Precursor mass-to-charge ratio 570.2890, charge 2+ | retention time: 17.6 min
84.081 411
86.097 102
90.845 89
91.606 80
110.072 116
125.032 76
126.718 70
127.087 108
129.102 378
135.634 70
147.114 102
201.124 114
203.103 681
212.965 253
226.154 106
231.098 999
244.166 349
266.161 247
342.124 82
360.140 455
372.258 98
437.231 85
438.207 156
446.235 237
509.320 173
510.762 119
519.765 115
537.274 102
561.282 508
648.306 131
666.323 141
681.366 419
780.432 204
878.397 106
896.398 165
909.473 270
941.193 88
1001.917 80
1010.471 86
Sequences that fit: {"TEEVGDHKPK": "confident"}
Taxon: Bos taurus
Residues whose order the peaks leave open: G5-D6
Peak annotations:
84.081 411 K-NH3 immonium
86.097 102 ?
90.845 89 ?
91.606 80 ?
110.072 116 H immonium
125.032 76 ?
126.718 70 ?
127.087 108 ?
129.102 378 y1-H2O+
135.634 70 ?
147.114 102 y1+
201.124 114 ?
203.103 681 a2+
212.965 253 ?
226.154 106 y2-H2O+
231.098 999 b2+
244.166 349 y2+
266.161 247 int HK
342.124 82 b3-H2O+
360.140 455 b3+
372.258 98 y3+
437.231 85 ?
438.207 156 int GDHK
446.235 237 y8-H2O++
509.320 173 y4+
510.762 119 y9-H2O++
519.765 115 y9++
537.274 102 ?
561.282 508 p-H2O++
648.306 131 ?
666.323 141 ?
681.366 419 y6+
780.432 204 y7+
878.397 106 b8-H2O+
896.398 165 b8+
909.473 270 y8+
941.193 88 ?
1001.917 80 ?
1010.471 86 ?

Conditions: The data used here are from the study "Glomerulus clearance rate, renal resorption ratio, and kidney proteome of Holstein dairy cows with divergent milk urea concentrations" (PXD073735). The analysed material came from Bos taurus. Conditions of this sample: strain: German Holstein; material: kidney cortex and medulla; medium: total mixed ration, 15% crude protein. Enzyme: trypsin. Spectrometer: Q Exactive HF.